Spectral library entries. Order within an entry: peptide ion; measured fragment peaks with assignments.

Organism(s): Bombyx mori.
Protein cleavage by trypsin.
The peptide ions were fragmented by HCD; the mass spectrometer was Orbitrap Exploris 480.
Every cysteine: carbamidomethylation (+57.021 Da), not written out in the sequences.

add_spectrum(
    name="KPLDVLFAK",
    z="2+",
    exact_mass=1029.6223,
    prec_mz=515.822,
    mz=[110.072,115.087,116.072,120.082,129.067,129.103,130.066,130.087,133.062,136.077,141.104,143.119,147.114,157.135,158.094,159.093,165.140,166.062,166.088,169.098,169.135,171.114,173.072,173.130,175.120,183.116,183.150,185.131,185.166,187.146,197.130,199.182,200.141,201.124,209.130,211.146,213.162,215.140,218.152,223.109,226.156,233.133,233.166,235.121,254.152,260.199,261.160,266.162,267.151,284.172,285.135,288.206,299.140,321.230,326.173,328.190,365.222,372.169,397.250,416.255,425.243,451.775,475.258,478.307,506.820,507.314,510.334,513.282,538.330,539.344,546.296,553.340,561.352,577.379,614.326,633.392,657.403,659.376,666.425,675.330,685.399,692.404,705.369,733.436,734.436,746.377,747.390,756.449,758.459,774.401,804.427,805.489,813.495,814.519,815.505,819.448,859.490,882.512,884.542,902.541],
    intensity=[0.388,0.045,0.044,1.000,0.079,0.910,0.052,0.341,0.044,0.653,0.038,0.184,0.536,0.058,0.076,0.079,0.038,0.056,0.086,0.036,0.174,0.099,0.045,0.044,0.313,0.047,0.185,0.039,0.152,0.206,0.064,0.085,0.075,0.073,0.035,0.099,0.044,0.084,0.207,0.078,0.060,0.064,0.036,0.071,0.057,0.039,0.037,0.036,0.075,0.068,0.034,0.059,0.067,0.048,0.258,0.117,0.166,0.051,0.086,0.072,0.251,0.164,0.038,0.118,0.042,0.086,0.056,0.049,0.184,0.072,0.042,0.064,0.033,0.092,0.065,0.039,0.039,0.048,0.129,0.078,0.086,0.210,0.046,0.041,0.077,0.074,0.054,0.038,0.078,0.070,0.036,0.234,0.092,0.048,0.095,0.039,0.054,0.034,0.054,0.508],
    ion=["","","","Imm-F","","y1-18","","y1-17","","","","","y1","","","","","","","","","","","","","","","","","","","","y2-18","y2-17","b2-17","","","","y2","","b2","","","","","","","","","","","","","b3-18","internal-PLD","internal-LDV","y3","","","","internal-PLDV","y8^2+","internal-DVLF","y4","precursor-18^2+","precursor-17^2+","","","internal-PLDVL","","","b5","","y5","","","","","b6","","internal-PLDVLF","y6","","","","","","","","","","y7","b7","","","","","","","y8"]
)
Est. probability: 99%

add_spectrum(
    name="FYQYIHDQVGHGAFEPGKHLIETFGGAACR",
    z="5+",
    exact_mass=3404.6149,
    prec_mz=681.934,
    mz=[237.089,239.117,247.110,249.124,249.159,251.151,253.093,261.161,262.121,264.136,267.629,268.127,274.121,277.122,283.105,283.146,283.178,292.130,296.140,311.141,318.125,320.127,328.168,332.200,335.152,366.172,369.674,389.165,402.232,405.218,406.189,439.198,455.196,477.228,480.227,517.228,525.757,531.247,533.325,534.249,539.754,540.274,550.282,574.250,575.276,591.270,595.280,599.269,602.263,607.299,646.405,650.329,666.326,666.846,672.347,694.830,723.341,723.834,732.840,733.339,738.344,741.853,744.865,758.857,775.446,802.379,806.403,807.416,807.928,823.380,823.891,824.412,832.390,839.384,856.440,858.482,862.936,876.498,878.444,884.097,884.432,896.911,897.420,924.443,941.409,942.439,950.430,967.441,968.436,977.483,1010.008,1078.492,1081.524,1095.499,1179.625,1191.563,1194.589,1251.597,1252.560,3358.104],
    intensity=[0.019,0.076,0.024,0.029,0.023,0.063,0.020,0.016,0.016,0.049,0.044,0.015,0.015,0.014,0.018,0.471,0.039,0.085,0.034,0.131,0.053,0.018,0.022,0.032,0.141,0.019,0.053,0.023,0.016,0.015,0.378,0.125,0.028,0.157,0.013,0.017,0.015,0.018,0.020,0.394,0.032,0.014,0.016,0.032,0.017,1.000,0.016,0.023,0.048,0.021,0.022,0.019,0.019,0.016,0.018,0.025,0.031,0.028,0.022,0.052,0.211,0.024,0.027,0.050,0.048,0.035,0.036,0.039,0.031,0.016,0.017,0.017,0.019,0.103,0.016,0.032,0.021,0.053,0.017,0.018,0.037,0.046,0.059,0.018,0.024,0.022,0.036,0.023,0.107,0.021,0.020,0.049,0.085,0.021,0.023,0.029,0.059,0.025,0.019,0.031],
    ion=["","y4^2+","","internal-TF","","internal-IH","internal-HD","","internal-FGG","internal-YQ-28","y5^2+","","","internal-FE","","a2","internal-PGK","internal-YQ","y6^2+","b2","y2-17","","","","y2","","y7^2+","y3-17","","internal-QYI","y3","b3","internal-YQY","y4","internal-HDQV","y5-17","","","internal-PGKHL","y5","","","","y6-17","","y6","","","b4","","internal-PGKHLI","","y12^2+","","","b11^2+","b12^2+","","","","y7","","","b13^2+","","","","y15^2+","","b14-18^2+","b14-17^2+","","b14^2+","y8","b22^3+","","y16-18^2+","","","","","b15^2+","b15^2+ 13C","","","","y9-18","b7","y9","","","","y10","b8","","","y11","b10","",""]
)
Est. probability: 99%